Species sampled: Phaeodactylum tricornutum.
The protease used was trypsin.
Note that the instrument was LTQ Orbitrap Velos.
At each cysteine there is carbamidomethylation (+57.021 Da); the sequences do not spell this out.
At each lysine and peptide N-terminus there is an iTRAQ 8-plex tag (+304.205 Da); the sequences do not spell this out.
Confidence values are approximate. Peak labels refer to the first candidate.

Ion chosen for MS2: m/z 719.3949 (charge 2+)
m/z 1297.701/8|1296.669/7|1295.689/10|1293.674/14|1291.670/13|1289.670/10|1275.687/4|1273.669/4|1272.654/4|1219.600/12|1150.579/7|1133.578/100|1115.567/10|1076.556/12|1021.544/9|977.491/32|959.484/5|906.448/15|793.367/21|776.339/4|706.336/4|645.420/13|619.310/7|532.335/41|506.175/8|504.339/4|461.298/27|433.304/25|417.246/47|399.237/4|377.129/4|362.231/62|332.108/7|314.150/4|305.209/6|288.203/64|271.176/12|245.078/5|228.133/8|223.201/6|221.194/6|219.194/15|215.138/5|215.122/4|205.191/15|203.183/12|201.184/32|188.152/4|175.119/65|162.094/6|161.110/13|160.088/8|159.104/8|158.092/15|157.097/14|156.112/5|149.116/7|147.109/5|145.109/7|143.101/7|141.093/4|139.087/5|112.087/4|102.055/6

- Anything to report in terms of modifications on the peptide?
  None.

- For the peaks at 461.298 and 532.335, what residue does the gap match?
  Spacing 71.037 -> alanine (A), residue mass 71.037.

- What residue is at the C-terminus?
  Arginine (R)

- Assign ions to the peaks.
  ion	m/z
y1	175.12
y2	288.20
b1	362.23
y3	417.25
b3	532.34
y9	977.49
b2	461.30
a2	433.30
y7	793.37
y1-NH3	158.09
y8	906.45
b4	645.42
y10	1076.56
y2-NH3	271.18
b8	1021.54
y5	619.31
internal SDE	332.11
b9	1150.58
imm E	102.06
internal DE	245.08
y9-H2O	959.48
y6	706.34
internal SSSD	377.13
y3-H2O	399.24
a3	504.34
imm R-NH3	112.09
y7-NH3	776.34

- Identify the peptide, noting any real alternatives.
  GVAISSSDEIR
Assignment confidence: confident, 99%

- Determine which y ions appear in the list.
  y1, y2, y3, y5, y6, y7, y8, y9 and y10.

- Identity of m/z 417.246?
  The ion at m/z 417.246 is y3, corresponding to the last 3 residues (EIR), charge 1+.